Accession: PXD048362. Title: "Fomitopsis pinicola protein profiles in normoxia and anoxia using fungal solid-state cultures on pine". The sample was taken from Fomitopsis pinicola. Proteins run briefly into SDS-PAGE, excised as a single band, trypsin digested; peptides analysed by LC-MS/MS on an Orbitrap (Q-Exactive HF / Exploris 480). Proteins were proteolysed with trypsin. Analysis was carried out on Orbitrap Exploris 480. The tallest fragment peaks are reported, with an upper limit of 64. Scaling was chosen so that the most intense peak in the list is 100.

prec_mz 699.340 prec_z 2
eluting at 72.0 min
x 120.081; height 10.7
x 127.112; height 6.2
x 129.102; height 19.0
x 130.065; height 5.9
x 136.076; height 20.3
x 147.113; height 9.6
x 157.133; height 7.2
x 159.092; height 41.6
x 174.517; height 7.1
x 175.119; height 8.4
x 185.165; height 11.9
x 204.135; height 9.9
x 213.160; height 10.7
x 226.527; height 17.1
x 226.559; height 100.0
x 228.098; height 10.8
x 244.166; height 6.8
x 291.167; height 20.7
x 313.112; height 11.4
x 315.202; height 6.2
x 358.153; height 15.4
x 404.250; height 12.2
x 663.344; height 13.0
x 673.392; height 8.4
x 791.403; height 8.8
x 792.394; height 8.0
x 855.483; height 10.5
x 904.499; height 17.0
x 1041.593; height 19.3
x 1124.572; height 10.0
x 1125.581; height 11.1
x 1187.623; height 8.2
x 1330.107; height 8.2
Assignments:
y1 147.113
y2 204.135
y3 291.167
y4 404.250
y6 663.344
y7 791.403
y8 904.499
y10 1124.572
y1-H2O 129.102
b4-H2O 313.112
Imm-Y 136.076
y10+i 1125.581
Shortlist: {"DGTGYLQC[Carbamidomethyl]VLSGK": 0.99}
Modified residues: carbamidomethylation on C8
Elemental formula: C59H96N16O21S
Monoisotopic mass: 1396.6657 Da
Bonds covered: 8 of 12
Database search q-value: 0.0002
Measured neutral mass: 1396.665 Da
Residues whose order the peaks leave open: D1-T3, G4-Y5, C8-V9